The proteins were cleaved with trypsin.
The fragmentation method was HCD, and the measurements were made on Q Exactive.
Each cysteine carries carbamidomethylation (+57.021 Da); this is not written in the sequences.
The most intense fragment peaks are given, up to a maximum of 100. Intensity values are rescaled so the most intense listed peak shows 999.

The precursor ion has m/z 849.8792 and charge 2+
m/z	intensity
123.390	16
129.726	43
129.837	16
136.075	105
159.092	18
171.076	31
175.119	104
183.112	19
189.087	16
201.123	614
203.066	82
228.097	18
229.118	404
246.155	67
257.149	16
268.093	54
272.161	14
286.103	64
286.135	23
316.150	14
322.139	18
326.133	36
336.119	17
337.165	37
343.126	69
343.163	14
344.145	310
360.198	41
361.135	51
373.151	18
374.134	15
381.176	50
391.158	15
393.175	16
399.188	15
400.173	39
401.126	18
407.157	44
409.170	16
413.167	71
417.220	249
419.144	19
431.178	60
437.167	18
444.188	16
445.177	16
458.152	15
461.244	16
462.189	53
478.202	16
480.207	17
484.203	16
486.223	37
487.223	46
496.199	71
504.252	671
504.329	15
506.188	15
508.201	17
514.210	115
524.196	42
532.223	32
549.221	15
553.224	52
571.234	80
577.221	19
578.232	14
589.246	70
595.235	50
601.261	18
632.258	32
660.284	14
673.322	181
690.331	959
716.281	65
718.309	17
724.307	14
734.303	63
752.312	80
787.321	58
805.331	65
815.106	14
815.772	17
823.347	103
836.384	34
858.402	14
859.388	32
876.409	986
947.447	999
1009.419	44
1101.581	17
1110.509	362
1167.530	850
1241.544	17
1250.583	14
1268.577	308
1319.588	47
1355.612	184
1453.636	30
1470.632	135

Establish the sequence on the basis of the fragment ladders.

The 2+ precursor at m/z 849.8792 corresponds to a neutral mass of 1697.744 Da.

y series from the C-terminal end, starting value H2O + H+ (19.018):
y1 175.119: +156.101 = R
y2 246.155: +71.036 = A
y3 360.198: +114.043 = N
y4 417.220: +57.022 = G
y5 504.252: +87.032 = S
y6 690.331: +186.079 = W
y7 876.409: +186.078 = W
y8 947.447: +71.038 = A
y9 1110.509: +163.062 = Y
y10 1167.530: +57.021 = G
y11 1268.577: +101.047 = T
y12 1355.612: +87.035 = S
y13 1470.632: +115.020 = D
Last y ion to MH+: 228.12 = a gap that could be D + L/I, or E + V

With a proton (1.007) as the starting point, the b ladder from the N-terminus reads:
b2 229.118: +228.111 = a gap that could be D + L/I, or E + V, or M + P
b3 344.145: +115.027 = D
b4 431.178: +87.033 = S
b5 532.223: +101.045 = T
b6 589.246: +57.023 = G
b7 752.312: +163.066 = Y
b8 823.347: +71.035 = A
b9 1009.419: +186.072 = W

Result: <gap 228.111>DSTGYAWWSGNAR, incomplete where a mass is shown.

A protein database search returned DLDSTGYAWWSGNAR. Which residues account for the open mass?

- DL: calculated 228.111, observed 228.111
The peptide's calculated mass is 1697.743 Da.

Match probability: 0.99
Fragment matches:
- 136.075: Imm-Y
- 159.092: Imm-W
- 171.076: ST-H2O internal
- 175.119: y1
- 189.087: ST internal
- 201.123: a2
- 203.066: DS internal
- 229.118: b2
- 246.155: y2
- 316.150: a3
- 322.139: TGY internal
- 326.133: b3-H2O
- 344.145: b3
- 360.198: y3
- 361.135: DSTG internal
- 393.175: TGYA internal
- 409.170: STGY internal
- 413.167: b4-H2O
- 417.220: y4
- 431.178: b4
- 487.223: y5-NH3
- 504.252: y5
- 514.210: b5-H2O
- 532.223: b5
- 571.234: b6-H2O
- 589.246: b6
- 690.331: y6
- 734.303: b7-H2O
- 752.312: b7
- 805.331: b8-H2O
- 823.347: b8
- 858.402: y7-H2O
- 859.388: y7-NH3
- 876.409: y7
- 947.447: y8
- 1009.419: b9
- 1110.509: y9
- 1167.530: y10
- 1268.577: y11
- 1355.612: y12
- 1470.632: y13